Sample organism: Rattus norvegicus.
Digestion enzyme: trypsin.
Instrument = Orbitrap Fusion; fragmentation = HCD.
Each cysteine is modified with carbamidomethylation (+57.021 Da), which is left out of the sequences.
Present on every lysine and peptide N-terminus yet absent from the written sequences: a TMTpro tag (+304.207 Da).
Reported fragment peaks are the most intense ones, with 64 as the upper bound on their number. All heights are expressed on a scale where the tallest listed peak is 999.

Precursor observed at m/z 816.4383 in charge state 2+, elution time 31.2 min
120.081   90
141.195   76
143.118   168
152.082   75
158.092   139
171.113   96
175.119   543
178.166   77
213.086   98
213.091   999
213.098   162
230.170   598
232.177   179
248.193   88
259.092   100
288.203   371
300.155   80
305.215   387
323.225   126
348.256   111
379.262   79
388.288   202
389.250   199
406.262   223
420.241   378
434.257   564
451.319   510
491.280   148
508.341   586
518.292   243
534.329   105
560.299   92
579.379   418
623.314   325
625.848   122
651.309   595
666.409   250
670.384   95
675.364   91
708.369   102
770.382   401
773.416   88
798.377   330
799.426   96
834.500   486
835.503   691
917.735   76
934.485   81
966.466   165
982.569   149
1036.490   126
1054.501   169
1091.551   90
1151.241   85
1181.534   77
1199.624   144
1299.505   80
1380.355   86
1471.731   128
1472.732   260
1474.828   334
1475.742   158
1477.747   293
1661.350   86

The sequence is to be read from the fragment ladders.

The precursor sits at m/z 816.4383 with charge 2+, so the neutral mass is 1630.862 Da.

The y ladder begins at 19.018 (water plus a proton) and is read from the C-terminus:
y1 451.319: +432.301 = K(+304.21)
y2 508.341: +57.022 = G
y3 579.379: +71.038 = A
y4 666.409: +87.030 = S
y6 834.500: +168.091 = tentatively A + P, order unknown
How far from the last y ion to MH+? 797.37 = unidentified residues

b ions read from the N-terminal end; the starting point is a proton (1.007):
b1 434.257: +433.250 = E with the terminal +304.21
b2 491.280: +57.023 = G
b3 651.309: +160.029 = C(+57.02)
b4 798.377: +147.068 = F
b6 966.466: +168.089 = tentatively A + P, order unknown

What the steps support is EGCF(168.089 Da)SAGK; they leave the rest open.

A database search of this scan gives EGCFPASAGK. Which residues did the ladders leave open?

PA accounts for the 168.089 gap (calc. 168.090).
The whole peptide comes to 1630.863 Da, against 1630.862 measured.

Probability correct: 99%
Ion assignments:
| m/z | ion |
|---|---|
| 120.08 | immonium F |
| 305.22 | tag ion |
| 406.26 | a1 |
| 434.26 | b1 |
| 451.32 | y1 |
| 491.28 | b2 |
| 508.34 | y2 |
| 579.38 | y3 |
| 623.31 | a3 |
| 651.31 | b3 |
| 666.41 | y4 |
| 770.38 | a4 |
| 798.38 | b4 |
| 834.50 | y6 |
| 966.47 | b6 |